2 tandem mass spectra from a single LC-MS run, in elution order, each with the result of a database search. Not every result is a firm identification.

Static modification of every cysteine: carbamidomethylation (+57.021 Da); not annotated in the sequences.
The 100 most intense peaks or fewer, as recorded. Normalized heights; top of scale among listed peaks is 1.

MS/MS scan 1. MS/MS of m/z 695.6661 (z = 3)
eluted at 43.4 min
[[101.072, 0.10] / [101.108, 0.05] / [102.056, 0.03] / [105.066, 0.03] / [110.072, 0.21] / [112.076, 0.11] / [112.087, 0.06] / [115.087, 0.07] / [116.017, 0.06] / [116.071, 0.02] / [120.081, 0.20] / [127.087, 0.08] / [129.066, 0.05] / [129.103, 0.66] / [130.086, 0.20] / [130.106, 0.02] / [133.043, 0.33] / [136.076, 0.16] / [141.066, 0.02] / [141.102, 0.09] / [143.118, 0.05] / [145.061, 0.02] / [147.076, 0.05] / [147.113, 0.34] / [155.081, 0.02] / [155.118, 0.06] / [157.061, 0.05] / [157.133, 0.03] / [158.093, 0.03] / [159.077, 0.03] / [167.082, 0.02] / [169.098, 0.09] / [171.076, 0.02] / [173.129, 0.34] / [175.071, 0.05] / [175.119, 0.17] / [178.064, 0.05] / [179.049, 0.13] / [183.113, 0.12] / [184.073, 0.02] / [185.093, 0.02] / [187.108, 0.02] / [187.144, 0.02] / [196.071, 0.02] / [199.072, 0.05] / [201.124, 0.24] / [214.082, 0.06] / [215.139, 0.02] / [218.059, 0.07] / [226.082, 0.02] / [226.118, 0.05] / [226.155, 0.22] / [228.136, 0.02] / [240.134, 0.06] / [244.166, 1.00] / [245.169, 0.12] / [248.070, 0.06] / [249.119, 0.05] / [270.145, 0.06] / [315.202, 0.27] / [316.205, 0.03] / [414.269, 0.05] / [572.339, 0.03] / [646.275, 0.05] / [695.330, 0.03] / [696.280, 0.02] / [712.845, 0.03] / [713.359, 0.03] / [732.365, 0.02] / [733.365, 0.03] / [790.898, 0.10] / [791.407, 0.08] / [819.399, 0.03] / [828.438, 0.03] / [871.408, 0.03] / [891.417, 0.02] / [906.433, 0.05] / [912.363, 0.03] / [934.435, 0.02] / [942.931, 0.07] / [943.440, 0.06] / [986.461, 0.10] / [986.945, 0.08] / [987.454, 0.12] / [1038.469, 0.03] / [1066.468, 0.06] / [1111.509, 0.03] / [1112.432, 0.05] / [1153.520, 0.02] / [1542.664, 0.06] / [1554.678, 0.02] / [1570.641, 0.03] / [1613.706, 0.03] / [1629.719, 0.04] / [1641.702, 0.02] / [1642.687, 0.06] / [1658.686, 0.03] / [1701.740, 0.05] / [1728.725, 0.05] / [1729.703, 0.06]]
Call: ISSGCGVTRNFSSCSAVAPK - 99%
Matched intensity: 57%
Bonds covered: 12 of 19
Interpreted peaks:
147.113  y1
244.166  y2
315.202  y3
414.269  y4
572.339  y6
732.365  y7
819.399  y8
906.433  y9
712.845  y13++
790.898  y15++
942.931  y18++
986.461  y19++
201.124  b2
129.103  y1-H2O
130.086  y1-NH3
226.155  y2-H2O
934.435  y18-NH3++
183.113  b2-H2O
270.145  b3-H2O
173.129  a2
101.108  immonium K
112.087  immonium R-NH3
120.081  immonium F
133.043  immonium C(cam)
130.106  y1-H2O 13C
245.169  y2 13C
316.205  y3 13C
943.440  y18++ 13C

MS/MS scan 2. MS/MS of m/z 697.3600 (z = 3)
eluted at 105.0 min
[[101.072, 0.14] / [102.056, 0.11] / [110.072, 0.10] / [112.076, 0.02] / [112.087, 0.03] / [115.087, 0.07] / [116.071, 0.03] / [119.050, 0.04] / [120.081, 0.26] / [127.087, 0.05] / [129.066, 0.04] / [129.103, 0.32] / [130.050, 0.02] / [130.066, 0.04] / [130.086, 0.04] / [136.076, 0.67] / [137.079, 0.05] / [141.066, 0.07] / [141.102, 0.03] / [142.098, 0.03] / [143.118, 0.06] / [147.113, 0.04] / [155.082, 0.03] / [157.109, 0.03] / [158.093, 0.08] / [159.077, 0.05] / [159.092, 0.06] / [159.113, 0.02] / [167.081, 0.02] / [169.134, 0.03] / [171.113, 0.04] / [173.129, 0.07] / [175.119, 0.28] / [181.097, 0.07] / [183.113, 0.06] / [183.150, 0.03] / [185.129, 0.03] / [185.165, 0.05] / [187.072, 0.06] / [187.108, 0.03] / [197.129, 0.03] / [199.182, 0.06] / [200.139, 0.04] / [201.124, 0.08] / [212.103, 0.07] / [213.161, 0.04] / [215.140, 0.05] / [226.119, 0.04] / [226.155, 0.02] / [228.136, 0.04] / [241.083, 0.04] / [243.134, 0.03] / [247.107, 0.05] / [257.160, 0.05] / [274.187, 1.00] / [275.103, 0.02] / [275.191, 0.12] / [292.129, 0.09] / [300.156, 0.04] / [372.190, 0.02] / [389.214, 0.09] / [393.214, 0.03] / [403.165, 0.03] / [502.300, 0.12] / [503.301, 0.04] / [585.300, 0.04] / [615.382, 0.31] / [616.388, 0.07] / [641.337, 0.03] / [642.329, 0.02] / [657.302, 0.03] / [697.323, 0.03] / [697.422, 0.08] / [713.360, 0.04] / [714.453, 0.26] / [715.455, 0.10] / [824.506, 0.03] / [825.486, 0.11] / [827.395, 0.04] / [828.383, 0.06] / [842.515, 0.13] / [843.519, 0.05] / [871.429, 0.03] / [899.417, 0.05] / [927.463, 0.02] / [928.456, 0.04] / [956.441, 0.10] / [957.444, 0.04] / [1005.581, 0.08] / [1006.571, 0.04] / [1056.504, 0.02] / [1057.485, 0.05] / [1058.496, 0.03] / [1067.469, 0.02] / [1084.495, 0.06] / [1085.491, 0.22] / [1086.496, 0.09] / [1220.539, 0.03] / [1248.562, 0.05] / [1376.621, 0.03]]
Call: ADLERQN[Deamidated]QEYQVLLDVR - 65%; or ADLERQNQ[Deamidated]EYQVLLDVR - 30%
Interpreted peaks for the first candidate:
175.119  y1
274.187  y2
389.214  y3
502.300  y4
615.382  y5
714.453  y6
842.515  y7
1005.581  y8
187.072  b2
300.156  b3
585.300  b5
713.360  b6
828.383  b7
956.441  b8
1085.491  b9
1248.562  b10
1376.621  b11
157.109  y1-H2O
158.093  y1-NH3
257.160  y2-NH3
372.190  y3-NH3
824.506  y7-H2O
825.486  y7-NH3
1067.469  b9-H2O
159.077  a2
928.456  a8
185.165  internal-VL-CO
200.139  internal-QV-CO
213.161  internal-VL
215.140  internal-LE-CO
228.136  internal-QV
243.134  internal-LE
292.129  internal-YQ
101.072  immonium Q
102.056  immonium E
112.087  immonium R-NH3
136.076  immonium Y
137.079  immonium Y 13C
275.191  y2 13C
503.301  y4 13C
616.388  y5 13C
715.455  y6 13C
843.519  y7 13C
957.444  b8 13C
1086.496  b9 13C

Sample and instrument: Organism(s): Homo sapiens. Sample conditions: material: peripheral blood mononuclear cells; treatment: inflammatory stimulation; extract: nuclear proteins; method: Q Exactive LC-MS/MS. Proteolysis: trypsin. Fragmentation type: HCD.